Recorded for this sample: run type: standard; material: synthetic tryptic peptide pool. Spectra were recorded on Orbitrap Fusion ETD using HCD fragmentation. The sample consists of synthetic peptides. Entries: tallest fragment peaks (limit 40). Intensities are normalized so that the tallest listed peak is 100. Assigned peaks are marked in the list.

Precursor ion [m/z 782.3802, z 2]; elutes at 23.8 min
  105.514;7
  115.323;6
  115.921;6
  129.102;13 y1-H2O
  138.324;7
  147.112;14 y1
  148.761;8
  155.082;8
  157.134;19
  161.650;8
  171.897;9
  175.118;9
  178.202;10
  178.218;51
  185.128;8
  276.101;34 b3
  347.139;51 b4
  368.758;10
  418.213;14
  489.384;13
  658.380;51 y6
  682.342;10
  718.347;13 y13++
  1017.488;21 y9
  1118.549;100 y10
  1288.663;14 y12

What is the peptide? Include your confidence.
GAM[Oxidation]AVTC[Carbamidomethyl]AQPTDVVK (very strong, 99%)